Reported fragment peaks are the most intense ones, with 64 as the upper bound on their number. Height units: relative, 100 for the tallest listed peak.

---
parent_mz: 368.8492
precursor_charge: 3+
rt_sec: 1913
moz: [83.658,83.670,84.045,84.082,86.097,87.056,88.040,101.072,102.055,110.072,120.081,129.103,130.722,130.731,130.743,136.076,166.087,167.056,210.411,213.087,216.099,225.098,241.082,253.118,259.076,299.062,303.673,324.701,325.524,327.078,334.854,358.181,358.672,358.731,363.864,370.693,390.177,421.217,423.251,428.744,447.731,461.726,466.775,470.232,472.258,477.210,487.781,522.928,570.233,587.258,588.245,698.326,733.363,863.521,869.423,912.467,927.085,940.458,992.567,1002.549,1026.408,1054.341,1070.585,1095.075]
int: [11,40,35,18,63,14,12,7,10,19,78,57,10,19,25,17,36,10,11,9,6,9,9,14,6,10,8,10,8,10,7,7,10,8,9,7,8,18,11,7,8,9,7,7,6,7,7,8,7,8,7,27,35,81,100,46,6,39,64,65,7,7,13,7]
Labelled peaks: 166.09: y1; 253.12: y2; 390.18: y3; 477.21: y4; 733.36: y6; 358.18: b6++; 470.23: b8++; 587.26: y5-H2O; 588.25: y5-NH3; 358.67: y6-NH3++; 241.08: b2-H2O; 102.06: a1; 84.05: immonium E-H2O; 84.08: immonium K-NH3; 86.10: immonium L/I; 101.07: immonium Q; 110.07: immonium H; 120.08: immonium F
Top hit: EEIKQSHSF
Reliability: very high, 99%
Modifications: none; Elemental formula: C48H73N13O17; Calculated monoisotopic mass: 1103.5247 Da; Share of listed intensity explained: 30%; Species: Homo sapiens; Order not fixed by the main ion series: E1-I3, K4-Q5

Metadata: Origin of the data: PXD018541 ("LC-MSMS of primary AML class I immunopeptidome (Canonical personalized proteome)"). The sample was prepared from Homo sapiens. Sample details: material: xenograft tumor from NSG mouse; clinical group: acute myeloid leukemia; extract: MHC class I peptides. Digestion enzyme: none used. Mass spectrometer used: Q Exactive HF.